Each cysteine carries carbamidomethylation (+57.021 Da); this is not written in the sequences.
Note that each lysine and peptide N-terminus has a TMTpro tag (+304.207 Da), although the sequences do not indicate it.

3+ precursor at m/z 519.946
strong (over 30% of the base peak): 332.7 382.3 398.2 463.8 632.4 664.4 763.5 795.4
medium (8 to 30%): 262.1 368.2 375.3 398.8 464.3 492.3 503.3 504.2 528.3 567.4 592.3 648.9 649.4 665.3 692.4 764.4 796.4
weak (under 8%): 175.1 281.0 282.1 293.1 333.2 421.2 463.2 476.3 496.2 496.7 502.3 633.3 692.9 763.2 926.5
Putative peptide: FDPVYEQISR (99%)
PTMs: only the fixed ones | Explained intensity: 79% | Protein: Catalase-peroxidase (katG, A0A291Q0V3) | Taxon: Streptomyces formicae | Precursor neutral mass: 1556.816 Da | Order not fixed by the main ion series: F1-D2
Labelled peaks: 175.1 [y1 +R]; 262.1 [y2 +S]; 375.3 [y3 +I]; 503.3 [y4 +Q]; 632.4 [y5 +E]; 795.4 [y6 +Y]; 398.2 [y6++]; 496.2 [y8++ +PV]; 567.4 [b2 +FD]; 664.4 [b3 +P]; 763.5 [b4 +V]; 382.3 [b4++]; 926.5 [b5 +Y]; 463.8 [b5++]; 528.3 [b6++ +E]; 592.3 [b7++ +Q]; 648.9 [b8++ +I]; 692.4 [b9++ +S]; 633.3 [y5 M+1]; 665.3 [b3 M+1]; 764.4 [b4 M+1]; 796.4 [y6 M+1]

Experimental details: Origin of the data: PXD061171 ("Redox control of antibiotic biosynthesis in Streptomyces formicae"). Derived from Streptomyces formicae. Recorded for this sample: material: whole-cell biomass; medium: SFM agar; time: 5 days growth. Digestion protease: trypsin. The measurements used Orbitrap Eclipse as the mass spectrometer and CID for fragmentation. MS2 resolution: low (0.5 m/z tolerance).